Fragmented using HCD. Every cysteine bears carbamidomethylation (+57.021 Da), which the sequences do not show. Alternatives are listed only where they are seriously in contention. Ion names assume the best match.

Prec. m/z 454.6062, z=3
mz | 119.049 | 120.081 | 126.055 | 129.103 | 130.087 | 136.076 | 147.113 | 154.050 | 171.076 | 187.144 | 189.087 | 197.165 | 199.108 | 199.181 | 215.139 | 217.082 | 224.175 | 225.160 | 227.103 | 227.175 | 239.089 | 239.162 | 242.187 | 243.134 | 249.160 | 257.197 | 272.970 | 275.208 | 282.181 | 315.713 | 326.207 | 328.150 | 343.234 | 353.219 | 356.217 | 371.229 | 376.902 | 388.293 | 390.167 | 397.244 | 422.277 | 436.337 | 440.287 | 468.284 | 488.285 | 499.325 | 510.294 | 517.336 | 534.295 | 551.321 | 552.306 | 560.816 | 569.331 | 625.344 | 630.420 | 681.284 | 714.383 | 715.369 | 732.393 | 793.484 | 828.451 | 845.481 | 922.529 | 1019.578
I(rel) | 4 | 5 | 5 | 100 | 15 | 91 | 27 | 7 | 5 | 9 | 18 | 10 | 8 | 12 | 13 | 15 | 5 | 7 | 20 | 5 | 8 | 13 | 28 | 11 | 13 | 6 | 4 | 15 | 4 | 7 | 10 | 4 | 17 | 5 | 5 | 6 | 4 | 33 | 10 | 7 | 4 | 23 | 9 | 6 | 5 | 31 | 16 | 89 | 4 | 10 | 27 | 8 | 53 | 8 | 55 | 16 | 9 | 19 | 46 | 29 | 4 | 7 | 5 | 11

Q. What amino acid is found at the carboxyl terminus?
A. Lysine, K.

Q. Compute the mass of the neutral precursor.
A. 1360.797 Da, found by subtracting 1.00728 from the m/z and multiplying the difference by 3.

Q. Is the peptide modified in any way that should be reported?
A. No, nothing to report.

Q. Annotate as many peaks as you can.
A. 147.113 is y(1) +K, 275.208 is y(2) +K, 388.293 is y(3) +L, 517.336 is y(4) +E, 630.420 is y(5) +L, 315.713 is y(5)^2, 793.484 is y(6) +Y, 397.244 is y(6)^2, 922.529 is y(7) +E, 1019.578 is y(8) +P, 510.294 is y(8)^2, 560.816 is y(9)^2 +T, 242.187 is b(2) +KL, 343.234 is b(3) +T, 440.287 is b(4) +P, 569.331 is b(5) +E, 732.393 is b(6) +Y, 845.481 is b(7) +L, 129.103 is y(1)-18, 130.087 is y(1)-17, 257.197 is y(2)-18, 499.325 is y(4)-18, 224.175 is b(2)-18, 225.160 is b(2)-17, 326.207 is b(3)-17, 422.277 is b(4)-18, 551.321 is b(5)-18, 552.306 is b(5)-17, 714.383 is b(6)-18, 715.369 is b(6)-17, 828.451 is b(7)-17, 187.144 is internal-LT-28, 199.108 is internal-TP, 215.139 is internal-LT, 227.103 is internal-PE, 243.134 is internal-LE, 328.150 is internal-TPE, 353.219 is internal-ELK-18, 356.217 is internal-LEL, 371.229 is internal-ELK, 390.167 is internal-PEY, 136.076 is imm(Y)

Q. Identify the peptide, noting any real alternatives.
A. KLTPEYLELKK (high, 99%)